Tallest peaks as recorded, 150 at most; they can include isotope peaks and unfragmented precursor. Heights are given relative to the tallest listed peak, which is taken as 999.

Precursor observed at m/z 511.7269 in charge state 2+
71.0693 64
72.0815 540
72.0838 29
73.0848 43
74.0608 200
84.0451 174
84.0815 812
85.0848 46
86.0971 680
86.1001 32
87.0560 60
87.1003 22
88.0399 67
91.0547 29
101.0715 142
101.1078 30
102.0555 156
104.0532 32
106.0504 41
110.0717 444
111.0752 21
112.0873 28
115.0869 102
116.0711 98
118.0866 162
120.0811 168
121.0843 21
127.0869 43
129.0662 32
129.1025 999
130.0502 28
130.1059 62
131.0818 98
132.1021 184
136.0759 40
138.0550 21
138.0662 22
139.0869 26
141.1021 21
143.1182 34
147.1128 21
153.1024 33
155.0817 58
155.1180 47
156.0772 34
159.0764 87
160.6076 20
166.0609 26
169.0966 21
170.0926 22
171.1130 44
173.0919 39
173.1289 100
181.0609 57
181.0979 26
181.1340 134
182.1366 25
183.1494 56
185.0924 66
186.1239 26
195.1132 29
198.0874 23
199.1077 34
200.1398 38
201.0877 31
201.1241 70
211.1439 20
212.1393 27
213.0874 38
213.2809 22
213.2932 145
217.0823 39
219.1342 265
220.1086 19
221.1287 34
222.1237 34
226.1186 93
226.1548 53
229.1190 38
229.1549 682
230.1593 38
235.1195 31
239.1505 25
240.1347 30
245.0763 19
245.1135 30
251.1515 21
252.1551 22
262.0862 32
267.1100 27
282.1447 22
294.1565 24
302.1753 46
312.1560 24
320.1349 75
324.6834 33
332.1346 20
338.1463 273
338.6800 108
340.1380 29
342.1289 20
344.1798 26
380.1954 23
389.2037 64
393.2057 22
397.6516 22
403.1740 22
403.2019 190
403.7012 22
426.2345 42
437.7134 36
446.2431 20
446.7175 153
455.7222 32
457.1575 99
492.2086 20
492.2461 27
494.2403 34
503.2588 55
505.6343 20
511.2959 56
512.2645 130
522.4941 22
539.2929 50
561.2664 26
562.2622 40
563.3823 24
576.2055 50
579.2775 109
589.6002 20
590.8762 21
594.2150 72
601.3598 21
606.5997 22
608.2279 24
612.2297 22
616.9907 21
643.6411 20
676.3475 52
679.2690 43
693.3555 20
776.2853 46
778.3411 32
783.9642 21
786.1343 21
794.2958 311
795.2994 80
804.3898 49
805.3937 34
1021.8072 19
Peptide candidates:
  AEHPDEDPL 95%
Elemental formula: C43H63N11O18 | Theoretical neutral mass: 1021.4353 Da | Error: +3.9 ppm | Explained intensity: 30% | Bonds covered: 5 of 8 | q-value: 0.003 | Protein match: Podocalyxin-like protein 2 (PODXL2, Q9NZ53) | Organism: Homo sapiens | Order not fixed by the main ion series: A1-E2, P4-E6
Annotated peaks: 84.0451 = immonium E-H2O | 86.0971 = immonium L/I | 87.1003 = immonium L/I isotope | 88.0399 = immonium D | 102.0555 = immonium E | 110.0717 = immonium H | 111.0752 = immonium H isotope | 132.1021 = y1 | 173.0919 = a2 | 201.0877 = b2 | 211.1439 = y2-H2O | 229.1549 = y2 | 230.1593 = y2 isotope | 320.1349 = b3-H2O | 338.1463 = b3 | 340.1380 = b6++ | 342.1289 = internal PDE | 344.1798 = y3 | 397.6516 = b7++ | 457.1575 = internal PDED | 679.2690 = b6 | 776.2853 = b7-H2O | 794.2958 = b7 | 795.2994 = b7 isotope

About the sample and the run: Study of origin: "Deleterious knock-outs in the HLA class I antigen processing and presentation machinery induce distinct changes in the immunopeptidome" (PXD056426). The biological material was derived from Homo sapiens. Recorded for this sample: strain: HAP1; material: cultured cells; extract: HLA class I immunopeptides (W6/32 immunoprecipitation). The peptides were analyzed without enzymatic digestion. Precursors were fragmented using HCD; instrument: Q Exactive HF.